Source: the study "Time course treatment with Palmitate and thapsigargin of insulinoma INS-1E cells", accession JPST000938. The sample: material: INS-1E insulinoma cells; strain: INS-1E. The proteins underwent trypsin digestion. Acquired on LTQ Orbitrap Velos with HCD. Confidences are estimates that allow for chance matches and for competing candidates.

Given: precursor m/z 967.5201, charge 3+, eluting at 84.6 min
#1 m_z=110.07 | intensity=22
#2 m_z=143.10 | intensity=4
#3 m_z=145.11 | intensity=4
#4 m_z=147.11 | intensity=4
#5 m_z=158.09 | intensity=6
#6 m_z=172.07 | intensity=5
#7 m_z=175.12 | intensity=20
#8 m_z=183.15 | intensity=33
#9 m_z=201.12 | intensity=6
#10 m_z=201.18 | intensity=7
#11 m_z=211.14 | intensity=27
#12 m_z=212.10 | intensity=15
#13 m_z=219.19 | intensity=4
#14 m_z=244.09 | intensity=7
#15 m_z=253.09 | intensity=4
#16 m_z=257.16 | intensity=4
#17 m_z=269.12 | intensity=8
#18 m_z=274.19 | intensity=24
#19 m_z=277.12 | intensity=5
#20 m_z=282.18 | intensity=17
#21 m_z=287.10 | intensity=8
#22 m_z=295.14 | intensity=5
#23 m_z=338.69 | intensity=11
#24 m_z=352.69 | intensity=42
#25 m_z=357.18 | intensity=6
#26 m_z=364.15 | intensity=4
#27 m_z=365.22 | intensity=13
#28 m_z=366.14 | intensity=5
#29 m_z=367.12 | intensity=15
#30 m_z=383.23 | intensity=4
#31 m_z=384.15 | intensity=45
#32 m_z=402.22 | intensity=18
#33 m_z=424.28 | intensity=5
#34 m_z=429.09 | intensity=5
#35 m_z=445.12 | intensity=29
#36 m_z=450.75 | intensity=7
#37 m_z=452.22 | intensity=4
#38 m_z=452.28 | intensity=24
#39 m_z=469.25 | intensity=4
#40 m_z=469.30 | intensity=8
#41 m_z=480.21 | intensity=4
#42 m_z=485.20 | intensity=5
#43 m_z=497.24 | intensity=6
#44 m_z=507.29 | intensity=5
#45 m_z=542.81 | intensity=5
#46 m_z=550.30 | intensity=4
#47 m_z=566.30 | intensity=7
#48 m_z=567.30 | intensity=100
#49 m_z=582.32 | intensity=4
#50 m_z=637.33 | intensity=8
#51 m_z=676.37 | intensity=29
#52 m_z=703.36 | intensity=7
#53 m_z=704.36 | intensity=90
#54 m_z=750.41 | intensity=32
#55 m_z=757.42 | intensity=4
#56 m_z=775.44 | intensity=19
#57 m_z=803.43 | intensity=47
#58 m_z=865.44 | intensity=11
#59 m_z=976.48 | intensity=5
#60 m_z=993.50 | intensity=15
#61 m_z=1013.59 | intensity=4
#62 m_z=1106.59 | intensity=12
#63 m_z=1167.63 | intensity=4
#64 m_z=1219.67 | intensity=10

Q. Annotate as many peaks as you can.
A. b2 (567.30), b3 (704.36), b4 (803.43), PNGD internal (384.15), b3++ (352.69), PL-CO internal (183.15), y6 (750.41), a3 (676.37), PL internal (211.14), b1 (452.28), y2 (274.19), imm(H) (110.07), y1 (175.12), a4 (775.44), b4++ (402.22), PLA internal (282.18), PN internal (212.10), y8 (993.50), y9 (1106.59), y7 (865.44), y10 (1219.67), y5 (637.33), PNG internal (269.12), NGD internal (287.10), b5++ (450.75), QD internal (244.09), IQD internal (357.18), PNGDI internal (497.24), y1-NH3 (158.09), LS internal (201.12), NG internal (172.07), b6++ (507.29), y8-NH3 (976.48), a1 (424.28), b7++ (542.81), FE internal (277.12), SFE internal (364.15), y2-NH3 (257.16), y21++ (1167.63), PLAT internal (383.23), y4 (550.30), DH internal (253.09)

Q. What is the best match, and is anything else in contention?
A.
#1 (+304.21)-FDHVPLATPNGDILIQDLSFEVR (99%)

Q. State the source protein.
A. ATP-binding cassette sub-family D member 3 (Abcd3, P16970, Rattus norvegicus), residues 442 to 464.

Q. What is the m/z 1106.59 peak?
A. The signal at m/z 1106.59 corresponds to y9, namely the last 9 residues (IQDLSFEVR), charge 1+.

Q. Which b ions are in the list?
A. b1, b2, b3, b4, b5, b6 and b7.

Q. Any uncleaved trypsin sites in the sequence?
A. Zero.